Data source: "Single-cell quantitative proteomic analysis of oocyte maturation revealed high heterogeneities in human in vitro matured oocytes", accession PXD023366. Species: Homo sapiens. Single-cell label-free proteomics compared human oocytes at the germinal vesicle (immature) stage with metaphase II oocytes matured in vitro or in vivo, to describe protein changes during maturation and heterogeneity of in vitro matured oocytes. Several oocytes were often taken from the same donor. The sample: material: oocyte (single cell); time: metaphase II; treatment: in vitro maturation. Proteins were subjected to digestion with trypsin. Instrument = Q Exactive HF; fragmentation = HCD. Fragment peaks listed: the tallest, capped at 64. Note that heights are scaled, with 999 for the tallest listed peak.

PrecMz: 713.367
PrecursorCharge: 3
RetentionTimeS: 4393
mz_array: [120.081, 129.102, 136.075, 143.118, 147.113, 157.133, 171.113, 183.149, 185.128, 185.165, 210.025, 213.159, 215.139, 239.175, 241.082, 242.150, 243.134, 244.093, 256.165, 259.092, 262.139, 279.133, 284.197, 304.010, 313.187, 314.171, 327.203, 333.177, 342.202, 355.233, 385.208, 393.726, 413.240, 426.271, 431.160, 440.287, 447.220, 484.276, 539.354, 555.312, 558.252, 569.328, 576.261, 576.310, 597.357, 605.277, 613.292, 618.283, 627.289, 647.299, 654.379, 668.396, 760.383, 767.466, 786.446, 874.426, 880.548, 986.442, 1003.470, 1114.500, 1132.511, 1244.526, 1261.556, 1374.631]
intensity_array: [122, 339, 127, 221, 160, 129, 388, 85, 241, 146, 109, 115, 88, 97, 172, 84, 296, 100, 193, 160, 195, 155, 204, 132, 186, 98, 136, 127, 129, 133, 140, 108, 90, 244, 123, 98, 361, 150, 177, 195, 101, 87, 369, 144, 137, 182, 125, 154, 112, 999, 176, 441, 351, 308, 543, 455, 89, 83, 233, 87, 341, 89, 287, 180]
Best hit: IAQFLSDIPETVPLSTVNR with a calcium ion in place of two protons (+37.947 Da); the site is not settled, 0.40
Identified fragments: y7 (786.45), b2 (185.13), b3 (313.19), y5 (576.31), a2 (157.13), imm(F) (120.08), y7^2 (393.73)